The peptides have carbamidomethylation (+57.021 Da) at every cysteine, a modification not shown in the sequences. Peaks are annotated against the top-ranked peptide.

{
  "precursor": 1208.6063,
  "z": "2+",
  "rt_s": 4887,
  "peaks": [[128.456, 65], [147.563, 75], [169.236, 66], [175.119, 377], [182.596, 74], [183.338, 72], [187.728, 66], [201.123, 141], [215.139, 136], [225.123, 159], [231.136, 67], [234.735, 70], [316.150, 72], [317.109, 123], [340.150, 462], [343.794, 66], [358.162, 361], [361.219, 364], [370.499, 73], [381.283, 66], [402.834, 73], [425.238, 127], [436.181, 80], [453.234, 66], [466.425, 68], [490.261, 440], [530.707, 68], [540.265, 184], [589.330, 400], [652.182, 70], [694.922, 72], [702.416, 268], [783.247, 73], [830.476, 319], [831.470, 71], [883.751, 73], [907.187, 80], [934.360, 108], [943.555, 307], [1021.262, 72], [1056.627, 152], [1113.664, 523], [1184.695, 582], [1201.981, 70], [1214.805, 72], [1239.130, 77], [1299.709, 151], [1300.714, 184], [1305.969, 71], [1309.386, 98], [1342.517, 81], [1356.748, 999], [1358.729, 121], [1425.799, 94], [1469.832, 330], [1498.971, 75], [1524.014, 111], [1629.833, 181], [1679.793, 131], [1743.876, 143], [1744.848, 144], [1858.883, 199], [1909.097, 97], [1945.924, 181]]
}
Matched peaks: {"y1": 175.119, "y3": 361.219, "y4": 490.261, "y5": 589.330, "y6": 702.416, "y7": 830.476, "y8": 943.555, "y9": 1056.627, "y10": 1113.664, "y11": 1184.695, "y12": 1299.709, "y13": 1356.748, "y14": 1469.832, "b3": 358.162, "b2-H2O": 225.123, "b3-H2O": 340.150, "b4-H2O": 453.234, "b5-H2O": 540.265, "a2": 215.139, "internal LS": 201.123, "internal DLS": 316.150, "internal SN(+0.98)N": 317.109, "y12 M+1": 1300.714}
First choice: ELDLSN(+0.98)NCLGDAGILQLVESVR
Confidence in the match: 0.55
Other possibilities: ELDLSNN(+0.98)CLGDAGILQLVESVR 0.45
The doubt is over which residue is modified.
Protein: Ribonuclease inhibitor (RNH1, P13489)
Species: Homo sapiens
Neutral mass: 2415.198 Da

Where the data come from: Origin (species): Homo sapiens. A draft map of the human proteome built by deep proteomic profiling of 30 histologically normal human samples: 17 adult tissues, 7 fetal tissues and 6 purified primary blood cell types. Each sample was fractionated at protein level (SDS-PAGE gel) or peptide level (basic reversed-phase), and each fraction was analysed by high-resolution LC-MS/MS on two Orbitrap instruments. The sample: clinical group: histologically normal; time: adult; material: testis; extract: basic reversed-phase peptide fractionation; method: basic reversed-phase fractionation, LTQ Orbitrap Elite; fraction: 17. Enzymatic digestion was performed using trypsin. Fragmentation: HCD.